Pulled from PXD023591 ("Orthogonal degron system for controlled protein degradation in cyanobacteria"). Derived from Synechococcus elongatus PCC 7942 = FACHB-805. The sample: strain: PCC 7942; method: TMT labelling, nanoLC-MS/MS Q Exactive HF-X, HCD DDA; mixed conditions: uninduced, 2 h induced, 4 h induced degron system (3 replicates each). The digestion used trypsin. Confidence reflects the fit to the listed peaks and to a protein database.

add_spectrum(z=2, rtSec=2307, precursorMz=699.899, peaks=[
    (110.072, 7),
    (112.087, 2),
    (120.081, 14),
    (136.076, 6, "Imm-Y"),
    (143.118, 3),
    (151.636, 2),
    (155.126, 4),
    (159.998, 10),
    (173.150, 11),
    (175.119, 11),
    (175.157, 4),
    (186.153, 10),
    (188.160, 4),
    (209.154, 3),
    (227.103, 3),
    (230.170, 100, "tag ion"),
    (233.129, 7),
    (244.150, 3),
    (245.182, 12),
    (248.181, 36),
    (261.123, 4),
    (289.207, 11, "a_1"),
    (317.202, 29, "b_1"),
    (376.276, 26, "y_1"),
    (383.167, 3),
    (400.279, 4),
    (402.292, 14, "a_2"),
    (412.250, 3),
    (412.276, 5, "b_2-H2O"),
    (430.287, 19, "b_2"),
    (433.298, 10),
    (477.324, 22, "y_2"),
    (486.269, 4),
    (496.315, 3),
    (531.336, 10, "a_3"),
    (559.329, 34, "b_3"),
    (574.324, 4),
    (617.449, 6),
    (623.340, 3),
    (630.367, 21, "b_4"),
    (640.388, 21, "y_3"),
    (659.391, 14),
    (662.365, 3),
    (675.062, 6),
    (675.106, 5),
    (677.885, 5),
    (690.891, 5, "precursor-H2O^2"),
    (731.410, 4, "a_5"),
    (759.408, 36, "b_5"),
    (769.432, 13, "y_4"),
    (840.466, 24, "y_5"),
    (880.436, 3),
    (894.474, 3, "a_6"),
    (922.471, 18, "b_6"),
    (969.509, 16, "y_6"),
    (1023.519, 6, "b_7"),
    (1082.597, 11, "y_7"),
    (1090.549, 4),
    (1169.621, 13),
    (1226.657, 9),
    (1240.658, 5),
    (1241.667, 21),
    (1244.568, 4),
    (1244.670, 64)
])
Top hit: [+229.1629]-SIEAEYTK[+229.1629] (99%)
Chemical formula: C57[13C]8H105N11[15N]2O20 | Source protein: Large ribosomal subunit protein bL19 (rplS, Q31K48) | Protein positions: 9-16 | Species: Synechococcus elongatus | Neutral mass: 1397.783 Da | Residues the ladder does not order: none